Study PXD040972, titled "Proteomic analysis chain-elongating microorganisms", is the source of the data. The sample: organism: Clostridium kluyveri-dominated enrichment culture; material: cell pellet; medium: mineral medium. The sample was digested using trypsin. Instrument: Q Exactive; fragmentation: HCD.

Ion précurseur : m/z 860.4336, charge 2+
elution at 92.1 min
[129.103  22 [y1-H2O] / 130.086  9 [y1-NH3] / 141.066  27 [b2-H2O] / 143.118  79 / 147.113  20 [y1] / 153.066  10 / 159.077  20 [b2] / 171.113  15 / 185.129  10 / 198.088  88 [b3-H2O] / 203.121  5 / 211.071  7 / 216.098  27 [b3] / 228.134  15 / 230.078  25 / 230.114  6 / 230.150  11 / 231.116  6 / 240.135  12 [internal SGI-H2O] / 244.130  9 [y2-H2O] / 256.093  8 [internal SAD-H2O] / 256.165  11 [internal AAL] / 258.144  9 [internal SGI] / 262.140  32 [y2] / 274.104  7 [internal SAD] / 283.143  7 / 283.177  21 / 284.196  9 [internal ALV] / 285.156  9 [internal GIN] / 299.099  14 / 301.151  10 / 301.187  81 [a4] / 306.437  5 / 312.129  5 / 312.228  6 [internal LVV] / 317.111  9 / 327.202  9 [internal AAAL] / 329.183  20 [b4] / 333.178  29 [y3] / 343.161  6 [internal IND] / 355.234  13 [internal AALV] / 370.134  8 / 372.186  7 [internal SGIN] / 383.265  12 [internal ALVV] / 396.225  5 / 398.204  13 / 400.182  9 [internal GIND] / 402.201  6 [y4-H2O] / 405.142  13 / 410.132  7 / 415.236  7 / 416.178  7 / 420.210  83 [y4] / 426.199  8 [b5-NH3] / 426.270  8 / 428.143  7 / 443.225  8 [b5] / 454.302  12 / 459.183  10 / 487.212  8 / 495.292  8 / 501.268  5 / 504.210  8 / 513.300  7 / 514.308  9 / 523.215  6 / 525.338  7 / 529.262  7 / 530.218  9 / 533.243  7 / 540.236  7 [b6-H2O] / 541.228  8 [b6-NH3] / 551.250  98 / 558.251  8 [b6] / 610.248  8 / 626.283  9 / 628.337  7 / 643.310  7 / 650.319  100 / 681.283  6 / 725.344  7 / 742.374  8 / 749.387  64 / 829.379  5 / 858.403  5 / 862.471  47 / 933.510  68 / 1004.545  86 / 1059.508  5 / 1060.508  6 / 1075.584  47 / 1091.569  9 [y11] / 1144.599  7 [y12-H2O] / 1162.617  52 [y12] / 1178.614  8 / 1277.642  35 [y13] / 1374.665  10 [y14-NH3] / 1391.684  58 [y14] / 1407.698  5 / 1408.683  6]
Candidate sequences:
1. ASGINDAAAALVVM(+15.99)SADK (0.99)
Error: +1.0 ppm; Bond coverage: 10 of 17; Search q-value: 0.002; Residues the ladder does not order: A1-S2, A8-M14